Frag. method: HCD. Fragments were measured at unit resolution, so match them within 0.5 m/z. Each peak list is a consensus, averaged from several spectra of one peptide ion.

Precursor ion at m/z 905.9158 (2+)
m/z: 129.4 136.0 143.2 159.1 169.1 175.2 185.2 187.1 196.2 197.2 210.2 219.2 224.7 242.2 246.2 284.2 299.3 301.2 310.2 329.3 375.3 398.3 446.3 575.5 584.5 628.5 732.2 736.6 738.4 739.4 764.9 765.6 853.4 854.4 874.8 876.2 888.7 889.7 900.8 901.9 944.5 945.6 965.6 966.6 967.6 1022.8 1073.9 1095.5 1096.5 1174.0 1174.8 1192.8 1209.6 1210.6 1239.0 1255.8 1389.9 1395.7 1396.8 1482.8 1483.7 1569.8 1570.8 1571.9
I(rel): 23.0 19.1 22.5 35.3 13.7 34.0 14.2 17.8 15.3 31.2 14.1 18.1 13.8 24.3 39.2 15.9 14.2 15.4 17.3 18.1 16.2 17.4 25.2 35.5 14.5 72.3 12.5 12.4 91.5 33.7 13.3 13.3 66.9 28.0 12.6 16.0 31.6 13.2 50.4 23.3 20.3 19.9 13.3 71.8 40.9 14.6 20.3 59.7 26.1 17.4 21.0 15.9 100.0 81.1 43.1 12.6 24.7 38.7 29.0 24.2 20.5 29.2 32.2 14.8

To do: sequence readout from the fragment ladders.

In neutral form, the 2+ precursor at m/z 905.9158 has a mass of 1809.817 Da.

y-ion ladder, read starting at the C-terminus, from H2O plus a proton (19.018):
y1 175.2: +156.2 = R
y2 246.2: +71.0 = A
y3 375.3: +129.1 = E
y4 446.3: +71.0 = A
y5 575.5: +129.2 = E
y6 738.4: +162.9 = Y
y7 853.4: +115.0 = D
y8 966.6: +113.2 = L/I
y9 1095.5: +128.9 = E
y10 1209.6: +114.1 = N
y11 1395.7: +186.1 = W
y12 1482.8: +87.1 = S
y13 1569.8: +87.0 = S
Delta (MH+ - last y): 241.0 = a gap that fits K/Q + L/I (order open)

b series, read from the N-terminus, starting from a proton (1.007):
b2 143.2: +142.2 = possibly A + A
b3 242.2: +99.0 = V
b4 329.3: +87.1 = S

The steps fix [gap 142.2]VSSWNELDYEAEAR, where a mass stands for residues that they leave open. Leu and Ile weigh the same, so both are written L.

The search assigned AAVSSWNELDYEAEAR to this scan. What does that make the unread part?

Gap 142.2 -> AA (142.074)
Its calculated mass is 1809.817 Da, and the precursor gives 1809.817.

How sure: very high, 99%
Fragment matches: 175.2 [y(1)]; 246.2 [y(2)]; 375.3 [y(3)]; 446.3 [y(4)]; 575.5 [y(5)]; 738.4 [y(6)]; 853.4 [y(7)]; 966.6 [y(8)]; 1095.5 [y(9)]; 1209.6 [y(10)]; 1395.7 [y(11)]; 1482.8 [y(12)]; 1569.8 [y(13)]; 143.2 [b(2)]; 242.2 [b(3)]; 329.3 [b(4)]; 398.3 [b(5)-H2O]; 584.5 [b(6)-H2O]; 301.2 [a(4)]; 159.1 [immonium W]; 739.4 [y(6) M+1]; 854.4 [y(7) M+1]; 967.6 [y(8) M+1]; 1096.5 [y(9) M+1]; 1210.6 [y(10) M+1]; 1396.8 [y(11) M+1]; 1483.7 [y(12) M+1]; 1570.8 [y(13) M+1]